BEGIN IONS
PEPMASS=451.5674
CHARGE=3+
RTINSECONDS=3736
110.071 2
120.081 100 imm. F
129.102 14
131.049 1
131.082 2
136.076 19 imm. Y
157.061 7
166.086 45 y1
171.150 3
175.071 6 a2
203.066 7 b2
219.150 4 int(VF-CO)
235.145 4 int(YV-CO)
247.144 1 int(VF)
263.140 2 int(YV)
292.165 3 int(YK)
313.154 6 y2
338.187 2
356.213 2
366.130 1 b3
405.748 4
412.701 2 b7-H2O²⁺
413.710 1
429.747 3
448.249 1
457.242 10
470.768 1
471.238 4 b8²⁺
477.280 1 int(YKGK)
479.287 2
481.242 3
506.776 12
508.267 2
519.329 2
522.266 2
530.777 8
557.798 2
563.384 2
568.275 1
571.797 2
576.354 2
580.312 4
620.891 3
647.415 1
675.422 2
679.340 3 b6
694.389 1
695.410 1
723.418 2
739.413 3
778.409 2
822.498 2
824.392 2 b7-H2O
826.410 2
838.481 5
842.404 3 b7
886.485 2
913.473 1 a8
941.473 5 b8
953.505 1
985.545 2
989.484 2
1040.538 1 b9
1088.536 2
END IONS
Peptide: SDYKGKYVVFF [99%]
Elemental formula: C67H93N13O17
Calculated monoisotopic mass: 1351.6812 Da
Share of listed intensity explained: 63%
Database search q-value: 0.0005
Source protein: Peroxiredoxin-1 (PRDX1, Q06830)
Residues: 32-42
Organism: Homo sapiens
Measured neutral mass: 1351.680 Da
Stretches of unproven order: S1-D2, K4-K6

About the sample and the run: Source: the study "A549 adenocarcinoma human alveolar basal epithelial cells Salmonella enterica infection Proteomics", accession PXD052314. Species listed for the study: Escherichia coli and Homo sapiens. Conditions of this sample: strain: A549; material: cells. These are peptides measured without any protease digest. Instrument = Orbitrap Exploris 480; fragmentation = HCD.